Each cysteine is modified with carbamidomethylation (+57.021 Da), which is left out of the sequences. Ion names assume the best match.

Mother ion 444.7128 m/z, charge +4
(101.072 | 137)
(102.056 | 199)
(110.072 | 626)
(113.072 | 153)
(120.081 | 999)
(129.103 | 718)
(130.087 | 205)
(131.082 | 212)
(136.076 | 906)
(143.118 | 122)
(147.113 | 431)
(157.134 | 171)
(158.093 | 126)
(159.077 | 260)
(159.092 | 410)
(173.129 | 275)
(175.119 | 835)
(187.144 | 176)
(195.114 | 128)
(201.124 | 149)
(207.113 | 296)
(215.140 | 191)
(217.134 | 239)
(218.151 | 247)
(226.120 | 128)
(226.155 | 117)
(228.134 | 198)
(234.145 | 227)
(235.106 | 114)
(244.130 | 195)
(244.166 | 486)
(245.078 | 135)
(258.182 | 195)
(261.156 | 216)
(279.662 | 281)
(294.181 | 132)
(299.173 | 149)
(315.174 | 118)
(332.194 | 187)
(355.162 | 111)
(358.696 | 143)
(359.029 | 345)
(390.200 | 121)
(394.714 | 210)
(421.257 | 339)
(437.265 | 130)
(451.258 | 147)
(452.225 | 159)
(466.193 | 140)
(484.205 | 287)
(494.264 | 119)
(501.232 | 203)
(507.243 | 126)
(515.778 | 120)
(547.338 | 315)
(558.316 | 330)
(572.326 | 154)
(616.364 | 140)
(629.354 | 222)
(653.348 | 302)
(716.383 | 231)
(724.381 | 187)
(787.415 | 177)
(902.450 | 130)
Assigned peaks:
y1 +R: 175.119
y3 +FV: 421.257
y4 +H: 558.316
y4++: 279.662
y5 +A: 629.354
y6 +S: 716.383
y6++: 358.696
y8 +DA: 902.450
b2 +KD: 244.130
b4 +EQ: 501.232
y1-NH3: 158.093
y9-H2O++: 507.243
b2-H2O: 226.120
b3-H2O: 355.162
b4-NH3: 484.205
Imm-Q: 101.072
Imm-E: 102.056
Imm-H: 110.072
Imm-F: 120.081
Assignment: KDEQPFEDASAHFVR
Est. probability: 0.99
Precursor error: -3.0 ppm | Explained intensity: 35% | Cleavages seen: 8 of 14 | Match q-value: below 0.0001 | Protein match: FACT complex subunit ctc-2 (ctc-2, Q8X0X6) | Species: Neurospora crassa | Neutral mass: 1774.822 Da | Stretches of unproven order: K1-D2, E3-Q4, P5-E7, D8-A9, F13-V14

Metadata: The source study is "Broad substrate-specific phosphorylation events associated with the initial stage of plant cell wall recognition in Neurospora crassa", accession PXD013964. Sampled organism(s): Neurospora crassa. Sample conditions: strain: FGSC 2489; genotype: wild type; medium: Vogel's salts, pre-grown on 2% sucrose; treatment: cellobiose; dose: 0.5%; time: 2 minute. The peptides come from proteins digested with trypsin. Instrument: Q Exactive.